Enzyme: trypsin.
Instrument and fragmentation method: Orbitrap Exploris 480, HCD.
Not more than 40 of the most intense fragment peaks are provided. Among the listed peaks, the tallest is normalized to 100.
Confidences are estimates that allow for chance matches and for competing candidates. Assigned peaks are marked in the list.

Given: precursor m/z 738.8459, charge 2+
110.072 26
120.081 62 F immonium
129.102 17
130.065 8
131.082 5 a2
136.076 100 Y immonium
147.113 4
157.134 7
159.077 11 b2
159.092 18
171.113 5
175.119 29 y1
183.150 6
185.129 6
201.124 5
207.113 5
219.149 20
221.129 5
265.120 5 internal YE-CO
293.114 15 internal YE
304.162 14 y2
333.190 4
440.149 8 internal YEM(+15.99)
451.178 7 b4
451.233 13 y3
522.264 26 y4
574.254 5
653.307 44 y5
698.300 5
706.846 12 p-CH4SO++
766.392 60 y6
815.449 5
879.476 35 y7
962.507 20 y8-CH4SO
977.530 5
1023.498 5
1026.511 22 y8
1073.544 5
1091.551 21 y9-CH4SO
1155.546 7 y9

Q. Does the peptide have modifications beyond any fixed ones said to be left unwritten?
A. Affirmative: oxidation on M5.

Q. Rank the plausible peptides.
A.
- SAYEM(+15.99)ILMAFER, probability 99%

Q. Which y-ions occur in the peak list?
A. y1, y2, y3, y4, y5, y6, y7, y8 and y9.

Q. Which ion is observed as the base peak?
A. m/z 136.076 is labelled Y immonium, which refers to the immonium ion of tyrosine.

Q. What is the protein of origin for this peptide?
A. Import inner membrane translocase, subunit Tim44 (Pden_2786, A1B5S6), residues 96 to 107.

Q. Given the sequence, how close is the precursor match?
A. The m/z calculates to 738.8467, so the error is -1.1 ppm.